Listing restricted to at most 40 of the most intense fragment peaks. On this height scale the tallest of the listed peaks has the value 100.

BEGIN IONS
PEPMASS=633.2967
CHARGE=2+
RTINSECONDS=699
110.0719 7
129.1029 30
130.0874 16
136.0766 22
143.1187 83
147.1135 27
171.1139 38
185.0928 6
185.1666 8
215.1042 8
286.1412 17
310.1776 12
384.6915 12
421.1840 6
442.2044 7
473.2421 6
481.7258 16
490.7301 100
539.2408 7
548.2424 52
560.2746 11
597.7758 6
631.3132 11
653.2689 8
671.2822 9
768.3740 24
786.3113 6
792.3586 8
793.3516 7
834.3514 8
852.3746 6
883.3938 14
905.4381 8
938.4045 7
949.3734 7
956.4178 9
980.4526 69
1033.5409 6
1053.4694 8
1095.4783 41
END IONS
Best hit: AVDPDHASYYK
P(correct): 99%
Alternatives: none in contention
Mods: none
Calculated monoisotopic mass: 1264.5724 Da
Error: +5.1 ppm
Explained intensity: 89%
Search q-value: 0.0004
Protein: Zinc transport system substrate-binding protein (SAMN02745219_02043, A0A1M6HM04)
Measured neutral mass: 1264.579 Da
Specificity: one end was not made by the enzyme
Order not shown by the fragments: none
Marked peaks: H immonium = 110.0719, y1-H2O = 129.1029, y1-NH3 = 130.0874, Y immonium = 136.0766, a2 = 143.1187, y1 = 147.1135, b2 = 171.1139, VD internal = 215.1042, b3 = 286.1412, y2 = 310.1776, y6 2+ = 384.6915, PDHA internal = 421.1840, y7 2+ = 442.2044, y3 = 473.2421, y8-H2O 2+ = 481.7258, y8 2+ = 490.7301, y9-H2O 2+ = 539.2408, y9 2+ = 548.2424, y4 = 560.2746, y10 2+ = 597.7758, y5 = 631.3132, PDHASY internal = 671.2822, y6 = 768.3740, b8 = 793.3516, y7 = 883.3938, b9-H2O = 938.4045, b9 = 956.4178, y8 = 980.4526, y9 = 1095.4783

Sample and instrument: Sample species: Desulfofundulus sp. TPOSR. The proteins were cleaved with trypsin. MS2 spectra: HCD, acquired on Orbitrap Exploris 480.